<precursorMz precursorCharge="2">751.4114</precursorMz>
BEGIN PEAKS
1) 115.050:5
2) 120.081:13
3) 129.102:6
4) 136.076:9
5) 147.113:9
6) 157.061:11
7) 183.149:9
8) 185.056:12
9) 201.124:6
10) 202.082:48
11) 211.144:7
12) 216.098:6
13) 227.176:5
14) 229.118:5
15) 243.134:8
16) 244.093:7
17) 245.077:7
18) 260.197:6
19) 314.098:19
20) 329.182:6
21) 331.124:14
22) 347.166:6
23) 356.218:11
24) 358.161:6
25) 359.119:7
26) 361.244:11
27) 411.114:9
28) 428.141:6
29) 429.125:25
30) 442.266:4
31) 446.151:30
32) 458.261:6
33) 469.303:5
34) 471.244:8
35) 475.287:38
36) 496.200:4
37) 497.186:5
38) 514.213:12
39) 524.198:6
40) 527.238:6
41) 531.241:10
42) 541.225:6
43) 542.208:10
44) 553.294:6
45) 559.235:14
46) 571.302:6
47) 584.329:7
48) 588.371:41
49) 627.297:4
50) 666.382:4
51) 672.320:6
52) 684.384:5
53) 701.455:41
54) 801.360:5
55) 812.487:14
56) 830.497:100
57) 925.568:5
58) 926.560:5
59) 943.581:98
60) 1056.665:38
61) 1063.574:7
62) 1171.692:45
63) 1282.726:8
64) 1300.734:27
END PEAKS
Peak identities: y1 +K 147.113, y2 +L 260.197, y3 +T 361.244, y4 +N 475.287, y5 +I 588.371, y6 +I 701.455, y7 +E 830.497, y8 +L 943.581, y9 +L 1056.665, y10 +D 1171.692, y11 +E 1300.734, b2 +SN 202.082, b3 +E 331.124, b4 +D 446.151, b5 +L 559.235, b6 +L 672.320, b7 +E 801.360, y1-18 129.102, y4-17 458.261, y7-18 812.487, y8-18 925.568, y8-17 926.560, y11-18 1282.726, b2-17 185.056, b3-17 314.098, b4-18 428.141, b4-17 429.125, b5-18 541.225, b5-17 542.208, a5 531.241, internal DL-28 201.124, internal NT 216.098, internal LL 227.176, internal DL 229.118, internal LE 243.134, internal NE 244.093, internal ED 245.077, internal INT 329.182, internal LLE 356.218, internal EDL 358.161, internal NED 359.119, internal IINT 442.266, internal LLEI 469.303, internal EDLL 471.244
Ranking:
#1 SNEDLLEIINTLK (prob. 0.99)
Modifications: none
Theoretical neutral mass: 1500.8035 Da
Bonds covered: 11 of 12
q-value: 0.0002
Specificity: one end was not made by the enzyme
Order not shown by the fragments: S1-N2

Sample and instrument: Protein digestion was performed with trypsin. Acquisition instrument: Orbitrap Exploris 480.